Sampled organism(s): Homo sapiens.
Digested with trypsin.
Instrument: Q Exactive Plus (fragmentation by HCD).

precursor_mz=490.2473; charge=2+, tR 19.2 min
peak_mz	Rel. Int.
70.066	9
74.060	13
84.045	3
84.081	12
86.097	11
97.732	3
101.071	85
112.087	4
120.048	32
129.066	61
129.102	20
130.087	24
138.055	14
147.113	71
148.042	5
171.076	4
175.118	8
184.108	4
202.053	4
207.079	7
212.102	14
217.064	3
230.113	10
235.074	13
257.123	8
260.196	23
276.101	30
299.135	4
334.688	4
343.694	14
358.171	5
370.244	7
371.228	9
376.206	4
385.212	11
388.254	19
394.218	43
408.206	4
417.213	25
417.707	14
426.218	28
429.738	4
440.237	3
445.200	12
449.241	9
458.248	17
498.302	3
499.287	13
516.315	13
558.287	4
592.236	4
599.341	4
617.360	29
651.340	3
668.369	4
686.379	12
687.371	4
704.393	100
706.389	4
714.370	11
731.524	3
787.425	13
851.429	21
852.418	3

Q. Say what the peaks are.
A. 74.060 imm T | 84.045 imm Q-NH3 | 84.081 imm K-NH3 | 86.097 imm L/I | 101.071 a2+ | 129.066 b2+ | 129.102 y1-H2O+ | 130.087 y1-NH3+ | 147.113 y1+ | 207.079 internal M(ox)S-CO | 212.102 b3-CH4SO+ | 217.064 internal M(ox)S-H2O | 230.113 internal TQ | 235.074 internal M(ox)S | 257.123 internal QQ | 260.196 y2+ | 276.101 b3+ | 299.135 b4-CH4SO+ | 343.694 y6-H2O++ | 358.171 internal TQQ | 370.244 y3-H2O+ | 371.228 y3-NH3+ | 388.254 y3+ | 394.218 y7-CH4SO++ | 417.213 y7-H2O++ | 417.707 y7-NH3++ | 426.218 y7++ | 445.200 internal STQQ | 458.248 parent-CH4SO++ | 498.302 y4-H2O+ | 499.287 y4-NH3+ | 516.315 y4+ | 592.236 b6+ | 617.360 y5+ | 686.379 y6-H2O+ | 687.371 y6-NH3+ | 704.393 y6+ | 787.425 y7-CH4SO+ | 851.429 y7+

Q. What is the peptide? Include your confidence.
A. GAM(ox)STQQIK, confident, 99%